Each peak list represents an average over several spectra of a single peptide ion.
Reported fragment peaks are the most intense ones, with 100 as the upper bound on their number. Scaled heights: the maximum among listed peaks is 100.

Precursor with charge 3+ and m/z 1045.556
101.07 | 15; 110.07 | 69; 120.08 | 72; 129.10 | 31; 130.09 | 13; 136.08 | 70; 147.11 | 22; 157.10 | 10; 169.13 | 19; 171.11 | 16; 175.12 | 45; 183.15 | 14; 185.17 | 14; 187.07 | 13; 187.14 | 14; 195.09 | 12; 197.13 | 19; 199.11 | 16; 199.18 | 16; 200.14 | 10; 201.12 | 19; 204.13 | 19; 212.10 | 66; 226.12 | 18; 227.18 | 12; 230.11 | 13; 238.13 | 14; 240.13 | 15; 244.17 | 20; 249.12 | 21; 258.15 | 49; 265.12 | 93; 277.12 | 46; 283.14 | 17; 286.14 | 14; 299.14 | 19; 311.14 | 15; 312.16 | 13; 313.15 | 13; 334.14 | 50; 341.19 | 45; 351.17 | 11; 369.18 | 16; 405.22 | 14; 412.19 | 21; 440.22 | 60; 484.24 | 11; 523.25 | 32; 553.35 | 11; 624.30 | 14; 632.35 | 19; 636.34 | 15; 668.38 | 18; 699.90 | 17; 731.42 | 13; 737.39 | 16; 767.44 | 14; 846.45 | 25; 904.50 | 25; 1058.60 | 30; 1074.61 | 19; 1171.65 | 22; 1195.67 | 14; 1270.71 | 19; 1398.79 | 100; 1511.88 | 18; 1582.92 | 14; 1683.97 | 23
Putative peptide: TYFEGVTPNLDTITALPVQGLHVDLVHGK - 99%
Modified residues: none
Formula: C143H224N36O43
Monoisotopic mass: 3133.6448 Da
Protein's organism: Escherichia coli
Labelled peaks: 101.07 = immonium Q | 110.07 = immonium H | 120.08 = immonium F | 129.10 = y_1-H2O | 130.09 = y_1-NH3 | 136.08 = immonium Y | 147.11 = y_1 | 204.13 = y_2 | 240.13 = int(GVT-H2O) | 258.15 = int(GVT) | 265.12 = b_2 | 286.14 = int(EGV) | 313.15 = int(TPN) | 334.14 = int(FEG) | 341.19 = y_3 | 412.19 = b_3 | 440.22 = int(PNLD) | 553.35 = y_5 | 632.35 = int(PVQGLH) | 668.38 = y_6 | 699.90 = y_13++ | 767.44 = y_7 | 904.50 = y_8 | 1074.61 = y_10 | 1398.79 = y_13 | 1511.88 = y_14 | 1582.92 = y_15 | 1683.97 = y_16

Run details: The sample was prepared from Escherichia coli. Peptides were fragmented with HCD.